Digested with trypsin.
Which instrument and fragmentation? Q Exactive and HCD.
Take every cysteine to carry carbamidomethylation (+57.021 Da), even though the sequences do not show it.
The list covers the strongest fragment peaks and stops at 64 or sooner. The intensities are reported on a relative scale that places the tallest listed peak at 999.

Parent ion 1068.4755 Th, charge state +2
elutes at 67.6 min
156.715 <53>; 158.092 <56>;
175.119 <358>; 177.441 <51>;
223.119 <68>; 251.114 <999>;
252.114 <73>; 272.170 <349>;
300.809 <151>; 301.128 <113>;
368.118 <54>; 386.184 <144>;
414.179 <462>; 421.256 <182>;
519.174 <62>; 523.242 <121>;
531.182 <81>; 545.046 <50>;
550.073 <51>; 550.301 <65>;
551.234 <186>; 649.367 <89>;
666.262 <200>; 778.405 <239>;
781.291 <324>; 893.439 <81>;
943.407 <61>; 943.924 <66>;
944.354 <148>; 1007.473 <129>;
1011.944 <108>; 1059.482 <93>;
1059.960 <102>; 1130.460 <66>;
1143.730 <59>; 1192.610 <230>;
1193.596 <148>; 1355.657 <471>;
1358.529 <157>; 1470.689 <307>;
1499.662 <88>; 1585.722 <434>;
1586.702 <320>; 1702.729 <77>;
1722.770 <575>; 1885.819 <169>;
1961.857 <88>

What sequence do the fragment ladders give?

The 2+ precursor at m/z 1068.4755 corresponds to a neutral mass of 2134.936 Da.

y ladder from the C-terminus, baseline water + proton = 19.018:
y1 175.119: +156.101 = R
y3 421.256: +246.137 = a gap, perhaps F + V
y4 550.301: +129.045 = E
y5 649.367: +99.066 = V
y6 778.405: +129.038 = E
y7 893.439: +115.034 = D
y8 1007.473: +114.034 = N
y(n) 1355.657: +348.184 = a gap (residues unknown)
y(n) 1470.689: +115.032 = D
y(n) 1585.722: +115.033 = D
y(n) 1722.770: +137.048 = H
y(n) 1885.819: +163.049 = Y
From the end of the y ladder to the whole peptide (MH+): 250.12 = a gap, perhaps H + L/I

Take a proton (1.007) as the start and read the b series from the N-terminus:
b2 251.114: +250.107 = a gap, perhaps S + Y
b3 414.179: +163.065 = Y
b4 551.234: +137.055 = H
b5 666.262: +115.028 = D
b6 781.291: +115.029 = D
b7 944.354: +163.063 = Y
b(n) 1358.529: +414.175 = a gap (residues unknown)

Between the cleavages of b 944.354 and y 1007.473, by the precursor mass: 185.12 = a gap, perhaps G + K

Together the steps give [250.107 Da]YHDDY[185.12 Da]NDEVE[246.137 Da]R, with each open stretch written as its mass.

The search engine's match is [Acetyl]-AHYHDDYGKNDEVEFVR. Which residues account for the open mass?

[Acetyl]-AH accounts for the 250.107 gap (calc. 250.107).
GK accounts for the 185.12 gap (calc. 185.116).
FV accounts for the 246.137 gap (calc. 246.137).
The peptide's calculated mass is 2134.934 Da.

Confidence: 99%
Peak labels:
y1-17	158.092
y1	175.119
a2	223.119
b2	251.114
int(HY)	301.128
int(HDD)	368.118
a3	386.184
b3	414.179
y3	421.256
a4	523.242
int(YHDD)	531.182
y4	550.301
b4	551.234
y5	649.367
b5	666.262
y6	778.405
b6	781.291
y7	893.439
y15(2+)	943.407
b7	944.354
y8	1007.473
y16(2+)	1011.944
prec-18(2+)	1059.482
prec-17(2+)	1059.960
y10	1192.610
y11	1355.657
b11	1358.529
y12	1470.689
y13	1585.722
y14	1722.770
y15	1885.819
b16	1961.857